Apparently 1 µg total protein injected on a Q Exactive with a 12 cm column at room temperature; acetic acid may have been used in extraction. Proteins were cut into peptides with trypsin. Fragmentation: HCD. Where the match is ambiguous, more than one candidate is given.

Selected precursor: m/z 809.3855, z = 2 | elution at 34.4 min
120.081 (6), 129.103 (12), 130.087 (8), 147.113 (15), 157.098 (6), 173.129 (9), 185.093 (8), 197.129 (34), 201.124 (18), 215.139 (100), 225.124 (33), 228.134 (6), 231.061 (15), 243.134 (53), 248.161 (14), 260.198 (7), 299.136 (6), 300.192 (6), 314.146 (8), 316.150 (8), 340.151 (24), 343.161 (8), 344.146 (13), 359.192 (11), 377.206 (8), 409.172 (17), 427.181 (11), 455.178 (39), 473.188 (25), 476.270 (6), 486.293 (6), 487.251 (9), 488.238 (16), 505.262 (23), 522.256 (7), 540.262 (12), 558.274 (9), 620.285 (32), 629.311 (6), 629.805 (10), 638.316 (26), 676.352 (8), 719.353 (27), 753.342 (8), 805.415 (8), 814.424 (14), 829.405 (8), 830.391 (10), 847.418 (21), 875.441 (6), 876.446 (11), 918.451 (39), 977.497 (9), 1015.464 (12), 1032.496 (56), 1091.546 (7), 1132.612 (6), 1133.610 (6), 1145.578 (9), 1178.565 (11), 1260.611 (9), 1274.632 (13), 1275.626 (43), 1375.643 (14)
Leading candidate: ELDDINAQVDQETK [almost certain, 99%]
Elemental formula: C66H108N18O29 | Calculated monoisotopic mass: 1616.7530 Da | Share of listed intensity explained: 66% | Cleavages seen: 12 of 13 | Observed mass: 1616.756 Da | Residues whose order the peaks leave open: E1-L2
Fragment matches:
129.103 y1-H2O
130.087 y1-NH3
147.113 y1
215.139 a2
225.124 b2-H2O
228.134 int IN
231.061 int DD
243.134 b2
248.161 y2
314.146 int NAQ
340.151 b3-H2O
343.161 int DIN
344.146 int LDD
359.192 y3-H2O
377.206 y3
455.178 b4-H2O
473.188 b4
487.251 y4-H2O
488.238 y4-NH3
505.262 y4
620.285 y5
719.353 y6
753.342 b7-H2O
829.405 y7-H2O
830.391 y7-NH3
847.418 y7
918.451 y8
1015.464 y9-NH3
1032.496 y9
1145.578 y10
1260.611 y11
1375.643 y12